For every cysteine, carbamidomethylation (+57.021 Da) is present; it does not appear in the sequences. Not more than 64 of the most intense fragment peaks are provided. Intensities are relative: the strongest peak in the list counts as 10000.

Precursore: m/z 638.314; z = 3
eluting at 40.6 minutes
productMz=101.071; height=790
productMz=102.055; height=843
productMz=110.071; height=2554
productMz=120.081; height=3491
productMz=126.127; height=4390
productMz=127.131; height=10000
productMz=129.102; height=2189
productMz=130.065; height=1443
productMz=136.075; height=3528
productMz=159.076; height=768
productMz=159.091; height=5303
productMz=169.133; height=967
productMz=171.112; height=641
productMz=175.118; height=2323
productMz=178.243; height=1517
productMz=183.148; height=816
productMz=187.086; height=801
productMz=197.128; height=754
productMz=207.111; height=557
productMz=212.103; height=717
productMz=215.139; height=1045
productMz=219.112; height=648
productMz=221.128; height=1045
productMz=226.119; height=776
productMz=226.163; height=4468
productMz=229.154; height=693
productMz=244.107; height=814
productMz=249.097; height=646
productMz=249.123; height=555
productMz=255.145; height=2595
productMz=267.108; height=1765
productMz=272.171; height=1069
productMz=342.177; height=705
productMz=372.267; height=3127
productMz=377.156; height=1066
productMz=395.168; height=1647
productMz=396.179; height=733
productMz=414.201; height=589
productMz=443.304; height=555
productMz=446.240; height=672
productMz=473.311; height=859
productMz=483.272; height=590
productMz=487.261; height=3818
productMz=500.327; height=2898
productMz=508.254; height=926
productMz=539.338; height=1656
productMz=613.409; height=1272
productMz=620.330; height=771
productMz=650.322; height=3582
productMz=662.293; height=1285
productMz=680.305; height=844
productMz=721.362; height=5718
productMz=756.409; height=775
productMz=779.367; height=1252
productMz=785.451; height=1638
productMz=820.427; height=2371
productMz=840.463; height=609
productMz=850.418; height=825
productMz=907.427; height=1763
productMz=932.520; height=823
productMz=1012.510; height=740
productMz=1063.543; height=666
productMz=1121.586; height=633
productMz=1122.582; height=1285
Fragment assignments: {"y1": 175.118, "y2": 272.171, "y5": 487.261, "y6": 650.322, "y7": 721.362, "y8": 820.427, "y10": 1063.543, "b2": 267.108, "b3": 395.168, "b4": 508.254, "b6": 680.305, "b7": 779.367, "b8": 850.418, "b9": 907.427, "y2-17": 255.145, "y3-17": 342.177, "y4-17^2+": 207.111, "b2-18": 249.097, "b3-18": 377.156, "b6-18": 662.293, "a1": 102.055, "AS internal": 159.076, "LG internal": 171.112, "GW internal": 244.107, "immonium Q": 101.071, "immonium H": 110.071, "immonium Y": 136.075, "immonium W": 159.091}
Suggested sequence: EHQLGDVAGWVAYGASPR
Conf.: 99%
Modifications: none
Molecular formula: C85H125N25O26
Share of listed intensity explained: 47%
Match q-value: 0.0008
From protein: MoxR family ATPase (KCV87_09280, A0AA45LAB7)
Order taken from the database: E1-H2, G5-D6, G14-S16

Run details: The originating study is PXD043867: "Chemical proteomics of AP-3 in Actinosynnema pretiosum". Source species: Actinosynnema pretiosum. The study asks which proteins of the ansamitocin P-3 (AP-3) producer Actinosynnema pretiosum bind its own product. Cell lysates were photo-crosslinked with an AP-3-derived diazirine-alkyne probe (QG-YNE) or a control probe lacking AP-3 (dead-YNE), enriched on streptavidin, and compared by TMT 2-plex in three assays with different UV exposure times. The sample: strain: ATCC 31280; material: mycelium cell lysate; genotype: wild type; extract: photoaffinity probe pull-down, streptavidin enrichment; tmt mix: dead-YNE control probe (126) and QG-YNE AP-3 probe (127). Protease for the digest: trypsin. MS2 spectra: HCD, acquired on Orbitrap Fusion Lumos.